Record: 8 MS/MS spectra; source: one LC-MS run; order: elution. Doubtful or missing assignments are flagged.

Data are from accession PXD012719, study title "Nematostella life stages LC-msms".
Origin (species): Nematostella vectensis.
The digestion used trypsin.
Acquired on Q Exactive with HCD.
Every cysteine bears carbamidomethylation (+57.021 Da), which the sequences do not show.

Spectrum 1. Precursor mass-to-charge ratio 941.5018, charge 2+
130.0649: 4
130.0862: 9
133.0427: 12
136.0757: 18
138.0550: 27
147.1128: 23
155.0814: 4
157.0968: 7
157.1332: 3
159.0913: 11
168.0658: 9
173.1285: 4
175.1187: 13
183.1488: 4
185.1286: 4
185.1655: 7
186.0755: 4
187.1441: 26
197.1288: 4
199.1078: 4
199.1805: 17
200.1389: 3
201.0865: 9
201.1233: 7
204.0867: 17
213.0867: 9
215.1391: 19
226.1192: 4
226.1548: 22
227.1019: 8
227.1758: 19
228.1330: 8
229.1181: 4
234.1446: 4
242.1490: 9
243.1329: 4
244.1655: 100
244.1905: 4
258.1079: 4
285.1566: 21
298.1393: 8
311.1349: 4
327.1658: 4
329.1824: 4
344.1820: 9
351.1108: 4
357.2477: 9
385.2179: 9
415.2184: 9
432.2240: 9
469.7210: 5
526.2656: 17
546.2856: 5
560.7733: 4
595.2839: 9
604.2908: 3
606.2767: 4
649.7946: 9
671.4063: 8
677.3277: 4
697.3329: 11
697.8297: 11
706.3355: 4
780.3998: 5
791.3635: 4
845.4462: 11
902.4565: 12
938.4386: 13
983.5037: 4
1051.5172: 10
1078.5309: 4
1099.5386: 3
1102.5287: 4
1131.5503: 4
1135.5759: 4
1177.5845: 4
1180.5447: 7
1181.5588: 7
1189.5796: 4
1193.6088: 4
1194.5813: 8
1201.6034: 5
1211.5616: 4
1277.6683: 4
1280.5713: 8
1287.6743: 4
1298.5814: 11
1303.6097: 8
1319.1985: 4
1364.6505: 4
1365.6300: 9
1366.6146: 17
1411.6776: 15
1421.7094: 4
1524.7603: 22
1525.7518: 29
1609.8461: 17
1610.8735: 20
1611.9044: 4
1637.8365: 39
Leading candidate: RIDYENFLCSLLIPK with an M+1 precursor - 99%
Mods: only the fixed ones | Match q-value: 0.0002 | Precursor neutral mass: 1880.989 Da (M+1 peak)
Peak identities:
130.09  y1-NH3
133.04  C(cam) immonium
136.08  Y immonium
147.11  y1
226.15  y2-H2O
244.17  y2
357.25  y3
385.22  b3
469.72  b7++
526.27  b8++
606.28  b9++
649.79  b10++
677.33  b5
697.33  b11-H2O++
697.83  b11-NH3++
706.34  b11++
791.36  b6
938.44  b7
1051.52  b8
1211.56  b9
1280.57  b10-H2O
1298.58  b10
1411.68  b11
1524.76  b12
1525.75  b12 13C
1609.85  a13
1637.84  b13

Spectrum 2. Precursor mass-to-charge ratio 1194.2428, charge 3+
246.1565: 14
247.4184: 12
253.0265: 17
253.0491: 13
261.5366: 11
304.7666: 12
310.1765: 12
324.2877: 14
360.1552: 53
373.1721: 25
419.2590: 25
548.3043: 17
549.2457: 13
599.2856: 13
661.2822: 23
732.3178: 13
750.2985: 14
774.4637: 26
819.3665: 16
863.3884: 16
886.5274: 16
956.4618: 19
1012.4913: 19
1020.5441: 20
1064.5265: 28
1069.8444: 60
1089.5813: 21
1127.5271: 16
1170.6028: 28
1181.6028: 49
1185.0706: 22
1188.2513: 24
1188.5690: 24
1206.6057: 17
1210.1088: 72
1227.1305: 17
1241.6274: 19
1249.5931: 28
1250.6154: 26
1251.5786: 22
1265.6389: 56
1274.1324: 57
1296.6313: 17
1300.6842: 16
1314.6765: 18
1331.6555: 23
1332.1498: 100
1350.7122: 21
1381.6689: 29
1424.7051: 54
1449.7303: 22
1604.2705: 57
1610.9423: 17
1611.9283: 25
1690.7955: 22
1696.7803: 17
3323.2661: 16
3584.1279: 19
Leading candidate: TVGDPFDSVDQGPQIDQEQFDKIMDLIESGKK with an M+1 precursor - 90%
Mods: none | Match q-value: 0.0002 | Precursor neutral mass: 3579.707 Da (M+1 peak)
Peak identities:
360.16  internal-DPF
373.17  b4
419.26  y4
548.30  y5
599.29  b6-H2O
661.28  internal-PFDSVD
732.32  b7
774.46  y7
819.37  b8
1012.49  y17++
1020.54  y9
1181.60  y20++
1188.25  precursor-NH3+++
1210.11  y21++
1265.64  y22-NH3++
1274.13  y22++
1331.66  y23++
1332.15  y23++ 13C
1424.71  y25++
1604.27  y28++

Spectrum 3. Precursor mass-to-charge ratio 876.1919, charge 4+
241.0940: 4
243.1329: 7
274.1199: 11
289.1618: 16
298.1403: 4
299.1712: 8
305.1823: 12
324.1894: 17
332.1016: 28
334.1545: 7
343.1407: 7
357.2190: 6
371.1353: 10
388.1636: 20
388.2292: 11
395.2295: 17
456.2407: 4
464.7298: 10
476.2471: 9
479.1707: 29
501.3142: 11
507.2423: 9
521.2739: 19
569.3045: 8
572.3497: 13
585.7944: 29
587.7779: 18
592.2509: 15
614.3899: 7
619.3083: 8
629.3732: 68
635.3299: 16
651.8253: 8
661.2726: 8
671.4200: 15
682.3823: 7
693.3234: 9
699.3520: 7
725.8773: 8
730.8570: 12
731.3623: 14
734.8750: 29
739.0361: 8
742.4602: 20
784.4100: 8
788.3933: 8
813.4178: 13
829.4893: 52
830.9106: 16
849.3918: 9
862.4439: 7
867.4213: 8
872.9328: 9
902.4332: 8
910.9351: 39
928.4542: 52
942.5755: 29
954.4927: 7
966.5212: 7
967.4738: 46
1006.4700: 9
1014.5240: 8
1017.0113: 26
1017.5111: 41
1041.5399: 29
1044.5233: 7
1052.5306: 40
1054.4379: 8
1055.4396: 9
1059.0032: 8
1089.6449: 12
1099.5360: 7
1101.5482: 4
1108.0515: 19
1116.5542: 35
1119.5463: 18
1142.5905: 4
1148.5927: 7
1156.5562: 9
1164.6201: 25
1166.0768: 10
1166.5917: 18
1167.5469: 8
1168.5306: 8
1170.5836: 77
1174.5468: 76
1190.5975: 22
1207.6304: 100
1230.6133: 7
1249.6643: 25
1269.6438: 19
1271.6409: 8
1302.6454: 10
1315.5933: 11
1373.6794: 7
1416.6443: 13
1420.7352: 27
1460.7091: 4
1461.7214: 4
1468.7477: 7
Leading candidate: SLRPDLMDLEVQAVLCSLSAKPAGGAQWSDSAK with an M+1 precursor - 99%
Mods: only the fixed ones | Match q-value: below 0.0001 | Precursor neutral mass: 3500.738 Da (M+1 peak)
Peak identities:
243.13  internal-LE
274.12  internal-LC
299.17  internal-VQA
305.18  y3
357.22  b3
464.73  b8++
507.24  y5
521.27  b9++
569.30  b5
585.79  b10++
587.78  y12++
635.33  b11++
651.83  y13++
682.38  b6
693.32  y6
699.35  b12++
725.88  b13-H2O++
730.86  y15++
731.36  y15++ 13C
734.88  b13++
784.41  b14++
813.42  b7
830.91  y17++
910.94  y18++
928.45  b8
967.47  y19++
1006.47  y10
1017.01  y20++
1017.51  y20++ 13C
1041.54  b9
1052.53  y21++
1108.05  y22-NH3++
1116.55  y22++
1142.59  a10
1166.08  y23++
1170.58  b10
1174.55  y12
1230.61  y24++
1269.64  b11
1302.65  y13
1373.68  y14
1460.71  y15
1461.72  y15 13C
1468.75  b13

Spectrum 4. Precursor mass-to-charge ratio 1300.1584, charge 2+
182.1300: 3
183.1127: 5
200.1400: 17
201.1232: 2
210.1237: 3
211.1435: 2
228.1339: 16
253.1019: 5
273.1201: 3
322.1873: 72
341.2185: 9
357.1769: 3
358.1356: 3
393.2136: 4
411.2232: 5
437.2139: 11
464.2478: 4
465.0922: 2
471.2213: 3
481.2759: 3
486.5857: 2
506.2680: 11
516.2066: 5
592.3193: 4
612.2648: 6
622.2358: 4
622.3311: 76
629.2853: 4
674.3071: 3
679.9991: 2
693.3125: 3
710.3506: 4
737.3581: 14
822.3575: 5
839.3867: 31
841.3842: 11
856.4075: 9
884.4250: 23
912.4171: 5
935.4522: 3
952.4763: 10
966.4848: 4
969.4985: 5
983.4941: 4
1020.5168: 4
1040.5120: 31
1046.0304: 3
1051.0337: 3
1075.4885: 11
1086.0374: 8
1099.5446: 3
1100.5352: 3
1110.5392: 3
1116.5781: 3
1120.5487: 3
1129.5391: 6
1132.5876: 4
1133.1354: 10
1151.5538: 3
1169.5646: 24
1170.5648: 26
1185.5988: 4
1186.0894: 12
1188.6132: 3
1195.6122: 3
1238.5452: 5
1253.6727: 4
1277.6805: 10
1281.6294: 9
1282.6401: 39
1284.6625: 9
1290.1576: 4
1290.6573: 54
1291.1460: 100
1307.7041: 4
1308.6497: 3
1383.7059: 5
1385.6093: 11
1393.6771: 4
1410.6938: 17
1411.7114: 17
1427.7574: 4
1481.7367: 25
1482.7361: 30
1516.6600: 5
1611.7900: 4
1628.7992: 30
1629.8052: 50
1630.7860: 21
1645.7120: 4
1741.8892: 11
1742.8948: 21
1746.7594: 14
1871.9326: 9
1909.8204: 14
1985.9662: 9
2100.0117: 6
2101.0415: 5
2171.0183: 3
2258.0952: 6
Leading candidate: QVLSANN[Deamidated]EIFAQIEGVFDGKDFR with an M+1 precursor - 70%; QVLSANNEIFAQIEGVFDGKDFR with an M+2 precursor - 10%; QVLSANNEIFAQ[Deamidated]IEGVFDGKDFR with an M+1 precursor - 5%
Either deamidation, or the instrument picked a heavier isotope.
Precursor neutral mass: 2598.302 Da (M+1 peak)
Peak identities, taking the likeliest candidate:
183.11  internal-LS-H2O
200.14  a2
201.12  internal-LS
210.12  b2-H2O
228.13  b2
273.12  internal-SAN
322.19  y2
341.22  b3
411.22  b4-NH3
437.21  y3
481.28  b5-H2O
622.33  y5
710.35  b7-H2O
737.36  y6
839.39  b8-H2O
884.43  y7
952.48  b9-H2O
983.49  y8
1040.51  y9
1099.54  b10-H2O
1100.54  b10-NH3
1129.54  y20++
1151.55  y10-H2O
1169.56  y10
1170.56  y10 13C
1186.09  y21++
1282.64  y11
1393.68  y12-NH3
1410.69  y12
1411.71  b13-H2O
1481.74  y13
1482.74  y13 13C
1611.79  y14-NH3
1628.80  y14
1629.81  y14 13C
1741.89  y15
1742.89  y15 13C
1985.97  y17
2100.01  y18
2171.02  y19

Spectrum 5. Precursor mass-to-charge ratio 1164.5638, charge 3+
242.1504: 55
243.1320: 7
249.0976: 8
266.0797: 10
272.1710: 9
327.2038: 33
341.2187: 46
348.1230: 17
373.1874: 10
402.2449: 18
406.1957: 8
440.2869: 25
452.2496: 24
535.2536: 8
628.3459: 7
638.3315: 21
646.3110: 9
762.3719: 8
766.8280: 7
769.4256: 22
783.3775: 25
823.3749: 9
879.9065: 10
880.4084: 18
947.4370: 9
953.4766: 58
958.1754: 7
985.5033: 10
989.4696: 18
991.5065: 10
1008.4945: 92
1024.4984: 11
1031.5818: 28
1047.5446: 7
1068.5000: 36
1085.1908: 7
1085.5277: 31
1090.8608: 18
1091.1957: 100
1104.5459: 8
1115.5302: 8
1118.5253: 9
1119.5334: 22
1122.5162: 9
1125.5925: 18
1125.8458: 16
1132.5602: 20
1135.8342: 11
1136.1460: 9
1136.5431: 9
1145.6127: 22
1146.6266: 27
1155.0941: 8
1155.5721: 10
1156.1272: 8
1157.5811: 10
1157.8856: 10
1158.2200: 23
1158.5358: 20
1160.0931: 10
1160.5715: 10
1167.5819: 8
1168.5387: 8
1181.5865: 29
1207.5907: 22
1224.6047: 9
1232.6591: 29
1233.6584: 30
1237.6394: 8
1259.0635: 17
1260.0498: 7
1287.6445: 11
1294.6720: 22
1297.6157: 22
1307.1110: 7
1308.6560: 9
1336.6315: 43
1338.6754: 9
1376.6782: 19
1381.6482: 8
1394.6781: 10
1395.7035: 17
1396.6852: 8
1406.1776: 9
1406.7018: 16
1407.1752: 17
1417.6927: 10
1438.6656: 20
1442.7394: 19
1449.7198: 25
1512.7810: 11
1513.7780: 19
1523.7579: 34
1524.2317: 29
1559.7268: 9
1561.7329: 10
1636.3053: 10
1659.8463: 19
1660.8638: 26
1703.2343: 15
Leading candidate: FAPQ[Deamidated]FSGYQQQDSHELLAFLLDGLHEDLNR with an M+2 precursor - 40%; FAPQFSGYQQQDSHELLAFLLDGLHEDLNR with an M+3 precursor - 40%
Either deamidation, or the instrument picked a heavier isotope.
Precursor neutral mass: 3490.670 Da (M+2 peak)
Peak identities, taking the likeliest candidate:
402.24  y3
646.31  y5
783.38  y6
953.48  y8
989.47  b17++
1068.50  y9
1091.20  y28+++
1157.89  precursor-H2O+++
1158.22  precursor-NH3+++
1181.59  y10
1287.64  y22-NH3++
1294.67  y11
1297.62  b23++
1406.18  y24++
1449.72  y25++
1512.78  y13
1513.78  y13 13C
1636.31  y28++

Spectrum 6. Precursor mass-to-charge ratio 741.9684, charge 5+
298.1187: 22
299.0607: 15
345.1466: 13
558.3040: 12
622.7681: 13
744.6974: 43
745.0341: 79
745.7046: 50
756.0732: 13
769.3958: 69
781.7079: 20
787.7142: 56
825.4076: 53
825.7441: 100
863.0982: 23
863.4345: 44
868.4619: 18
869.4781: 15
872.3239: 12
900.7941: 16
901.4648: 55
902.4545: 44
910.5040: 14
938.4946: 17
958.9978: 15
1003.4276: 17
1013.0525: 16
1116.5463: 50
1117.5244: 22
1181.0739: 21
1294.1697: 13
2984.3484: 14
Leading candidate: EWTDQETLLLLEGMELFKDDWNKVAEHVGTR with an M+3 precursor - 90%
Mods: none | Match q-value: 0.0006 | Precursor neutral mass: 3704.806 Da (M+3 peak)
Peak identities:
298.12  b2-H2O
744.70  y19+++
745.03  y19+++ 13C
769.40  y7
787.71  y20+++
825.41  y21+++
825.74  y21+++ 13C
863.10  y22+++
863.43  y22+++ 13C
868.46  y8
900.79  y23+++
901.46  y15++
938.49  y24+++
1003.43  b8
1116.55  y19++
1181.07  y20++
1294.17  y22++

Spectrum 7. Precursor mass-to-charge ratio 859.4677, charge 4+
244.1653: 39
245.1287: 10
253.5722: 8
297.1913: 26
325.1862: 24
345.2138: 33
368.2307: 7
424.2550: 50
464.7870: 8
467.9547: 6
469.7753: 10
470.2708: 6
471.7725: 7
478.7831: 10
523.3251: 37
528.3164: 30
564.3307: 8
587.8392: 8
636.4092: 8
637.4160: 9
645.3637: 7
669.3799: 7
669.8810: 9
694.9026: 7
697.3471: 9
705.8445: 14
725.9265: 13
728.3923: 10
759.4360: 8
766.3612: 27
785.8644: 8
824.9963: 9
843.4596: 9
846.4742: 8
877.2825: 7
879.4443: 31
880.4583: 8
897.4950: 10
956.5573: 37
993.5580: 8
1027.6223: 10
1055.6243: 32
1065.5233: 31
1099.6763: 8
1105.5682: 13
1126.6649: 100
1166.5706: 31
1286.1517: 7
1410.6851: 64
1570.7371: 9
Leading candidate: FLDRLPTLVAPGGIVVLTCPFTWLEEYTPK with an M+2 precursor - 99%
Mods: only the fixed ones | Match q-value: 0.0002 | Precursor neutral mass: 3433.842 Da (M+2 peak)
Peak identities:
244.17  y2
245.13  internal-PF
325.19  internal-VAPG
345.21  y3
424.26  internal-PGGIV
469.78  b8-H2O++
470.27  b8-NH3++
478.78  b8++
523.33  internal-PGGIVV
528.32  b9++
645.36  b5
669.38  b13++
669.88  b13++ 13C
697.35  y11-NH3++
705.84  y11++
725.93  b14++
766.36  y6
785.86  y12++
825.00  b16++
843.46  b7
879.44  y7
956.56  b8
1027.62  a9
1055.62  b9
1065.52  y8
1105.57  y19++
1126.66  b10
1166.57  y9
1410.69  y11
1570.74  y12

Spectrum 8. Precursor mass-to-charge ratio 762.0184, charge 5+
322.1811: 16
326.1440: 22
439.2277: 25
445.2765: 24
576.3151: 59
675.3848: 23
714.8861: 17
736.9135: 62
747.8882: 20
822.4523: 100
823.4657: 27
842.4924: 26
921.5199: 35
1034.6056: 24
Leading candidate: LVSMPFQQVLHVITSQDAQPLPNGGIIVFVMGQLK with an M+1 precursor - 55%
Precursor neutral mass: 3805.056 Da (M+1 peak)
Peak identities:
326.14  internal-PNGG
439.23  internal-PNGGI
445.28  y4
576.32  y5
675.38  y6
736.91  y14++
822.45  y7
921.52  y8
1034.61  y9